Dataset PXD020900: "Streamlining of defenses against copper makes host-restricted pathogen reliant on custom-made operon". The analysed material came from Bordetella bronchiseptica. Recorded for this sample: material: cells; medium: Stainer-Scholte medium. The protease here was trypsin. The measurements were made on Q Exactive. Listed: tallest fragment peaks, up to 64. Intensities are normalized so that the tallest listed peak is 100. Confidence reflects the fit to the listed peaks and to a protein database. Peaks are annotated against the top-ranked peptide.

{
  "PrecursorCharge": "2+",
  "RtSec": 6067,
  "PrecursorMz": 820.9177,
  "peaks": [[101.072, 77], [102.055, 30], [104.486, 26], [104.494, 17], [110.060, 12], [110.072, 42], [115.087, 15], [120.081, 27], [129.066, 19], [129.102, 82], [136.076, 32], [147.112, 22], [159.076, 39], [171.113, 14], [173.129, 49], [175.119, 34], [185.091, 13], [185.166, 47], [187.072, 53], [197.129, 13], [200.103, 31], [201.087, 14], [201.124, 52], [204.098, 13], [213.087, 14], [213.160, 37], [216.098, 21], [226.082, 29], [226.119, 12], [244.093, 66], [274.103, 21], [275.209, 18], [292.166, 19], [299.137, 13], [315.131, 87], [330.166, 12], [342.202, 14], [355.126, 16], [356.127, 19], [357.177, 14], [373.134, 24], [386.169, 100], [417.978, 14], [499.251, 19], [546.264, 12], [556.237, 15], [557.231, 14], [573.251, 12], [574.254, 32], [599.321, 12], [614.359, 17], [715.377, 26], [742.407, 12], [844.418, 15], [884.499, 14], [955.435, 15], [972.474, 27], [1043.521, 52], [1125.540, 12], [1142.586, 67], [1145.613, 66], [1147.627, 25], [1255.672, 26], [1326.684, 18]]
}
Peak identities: y1 +K at 147.112, y2 +K at 275.209, y6 at 715.377, y7 +E at 844.418, y8 +Q at 972.474, y9 +A at 1043.521, y10 +V at 1142.586, y11 +I at 1255.672, y12 +A at 1326.684, b2 +DA at 187.072, b3 +Q at 315.131, b4 +A at 386.169, b5 +I at 499.251, y1-H2O at 129.102, y8-NH3 at 955.435, y10-NH3 at 1125.540, a2 at 159.076, EGG-H2O internal at 226.082, EGG internal at 244.093, imm Q at 101.072, imm E at 102.055, imm Y at 136.076
Top hit: DAQAIVAQEGGYYKK [0.99]
Mods: none
Formula: C73H113N19O24
Precursor mass error: +0.2 ppm
Matched intensity: 50%
Bonds covered: 10 of 14
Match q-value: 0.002
Protein match: NMT1/THI5-like protein (L490_2849, A0ABR4RBE6)
Residues: 37-51
Organism: Bordetella bronchiseptica
Termini: one end was not made by the enzyme
Residues whose order the peaks leave open: D1-A2, G10-Y13